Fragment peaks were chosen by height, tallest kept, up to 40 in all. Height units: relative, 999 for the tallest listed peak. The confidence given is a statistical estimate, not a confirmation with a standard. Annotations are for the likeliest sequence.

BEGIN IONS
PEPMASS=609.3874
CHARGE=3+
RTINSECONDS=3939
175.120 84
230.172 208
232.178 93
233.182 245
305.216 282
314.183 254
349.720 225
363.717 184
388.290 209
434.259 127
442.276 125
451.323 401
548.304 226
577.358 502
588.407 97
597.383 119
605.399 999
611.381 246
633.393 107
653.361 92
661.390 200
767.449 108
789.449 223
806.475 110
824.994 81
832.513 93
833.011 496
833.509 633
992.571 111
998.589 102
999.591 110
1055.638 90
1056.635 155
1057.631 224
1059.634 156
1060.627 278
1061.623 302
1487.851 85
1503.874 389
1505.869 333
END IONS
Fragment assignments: 451.323 -> y1; 605.399 -> y3; 434.259 -> b1; 548.304 -> b2; 661.390 -> b3; 789.449 -> b4; 611.381 -> b5^2; 633.393 -> a3; 305.216 -> cleaved tag
Peptide call: [+304.2071]-ENIQK[+304.2071]PGK[+304.2071] (0.99)
Modified residues: a TMTpro tag on the N-terminus, a TMTpro tag on K5 and a TMTpro tag on K8
Molecular formula: C63[13C]21H143N15[15N]6O22
Precursor error: +8.8 ppm
Explained intensity: 31%

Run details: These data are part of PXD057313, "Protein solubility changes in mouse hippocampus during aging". Sample: Mus musculus. Sample details: run type: fraction series; material: hippocampus; fraction: 9. The protein sample was treated with trypsin for digestion. Fragmentation: HCD; instrument: Orbitrap Exploris 480.